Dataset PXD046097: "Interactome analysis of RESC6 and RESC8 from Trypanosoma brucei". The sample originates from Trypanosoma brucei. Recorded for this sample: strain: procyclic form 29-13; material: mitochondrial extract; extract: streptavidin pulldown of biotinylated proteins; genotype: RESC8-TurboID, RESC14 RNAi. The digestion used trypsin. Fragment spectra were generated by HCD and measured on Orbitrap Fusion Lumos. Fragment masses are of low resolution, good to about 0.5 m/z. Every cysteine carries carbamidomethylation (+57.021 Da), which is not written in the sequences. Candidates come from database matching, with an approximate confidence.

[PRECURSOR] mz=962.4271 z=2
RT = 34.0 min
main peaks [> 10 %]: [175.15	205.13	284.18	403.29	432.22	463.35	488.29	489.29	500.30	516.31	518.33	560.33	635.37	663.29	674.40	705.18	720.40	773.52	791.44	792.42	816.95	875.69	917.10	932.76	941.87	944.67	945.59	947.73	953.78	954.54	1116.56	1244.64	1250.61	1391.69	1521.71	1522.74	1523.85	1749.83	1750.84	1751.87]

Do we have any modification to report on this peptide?
No.

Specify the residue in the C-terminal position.
Arginine [R].

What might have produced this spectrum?
SGFSHFGAPCSDRDLDR
Assignment confidence: very high

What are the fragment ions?
ion	m/z
y(1)	175.15
y(3)	403.29
a(5)	488.29
y(4)-18	500.30
b(5)	516.31
y(4)	518.33
a(6)	635.37
b(6)	663.29
y(5)	674.40
y(12)^2+	705.18
b(7)	720.40
y(13)^2+ or b(8)-18	773.52
b(8)	791.44
b(8) iso1	792.42
y(14)^2+	816.95
b(16)^2+	875.69
p-18^2+	953.78
y(9)-17	1116.56
y(11)-17	1244.64
b(12)	1250.61
y(12)-17	1391.69
b(14)	1521.71
b(14) iso1	1522.74
b(16)	1749.83
b(16) iso1	1750.84